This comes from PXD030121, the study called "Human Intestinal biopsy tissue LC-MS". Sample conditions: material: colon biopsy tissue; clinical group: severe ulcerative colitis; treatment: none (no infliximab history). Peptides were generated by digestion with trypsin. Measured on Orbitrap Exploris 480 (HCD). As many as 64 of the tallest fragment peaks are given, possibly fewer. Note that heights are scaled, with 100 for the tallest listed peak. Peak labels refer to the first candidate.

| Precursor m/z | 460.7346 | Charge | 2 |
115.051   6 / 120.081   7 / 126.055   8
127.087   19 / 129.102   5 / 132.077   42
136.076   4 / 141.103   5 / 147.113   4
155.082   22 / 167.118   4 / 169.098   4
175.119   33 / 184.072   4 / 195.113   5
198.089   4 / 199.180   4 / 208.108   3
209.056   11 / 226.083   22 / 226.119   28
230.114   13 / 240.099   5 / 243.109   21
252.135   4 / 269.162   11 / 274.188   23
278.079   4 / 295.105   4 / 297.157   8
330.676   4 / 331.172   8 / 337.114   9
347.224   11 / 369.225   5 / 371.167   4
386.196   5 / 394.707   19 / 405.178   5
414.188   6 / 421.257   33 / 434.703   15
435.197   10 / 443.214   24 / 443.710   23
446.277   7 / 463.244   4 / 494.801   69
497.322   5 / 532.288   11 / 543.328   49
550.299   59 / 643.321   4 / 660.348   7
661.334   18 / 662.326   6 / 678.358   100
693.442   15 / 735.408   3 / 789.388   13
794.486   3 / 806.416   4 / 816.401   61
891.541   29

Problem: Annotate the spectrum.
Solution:
175.119: y1
274.188: y2
421.257: y3
550.299: y4
678.358: y5
806.416: y6
243.109: b2
371.167: b3
532.288: y4-18
660.348: y5-18
661.334: y5-17
330.676: y5-18^2+
331.172: y5-17^2+
789.388: y6-17
394.707: y6-18^2+
226.083: b2-17
405.178: internal-QEF
120.081: immonium F

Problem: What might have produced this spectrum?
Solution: NQQEFVR (confident)

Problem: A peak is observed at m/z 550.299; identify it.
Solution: The ion at m/z 550.299 is y4, corresponding to the last 4 residues (EFVR), charge 1+.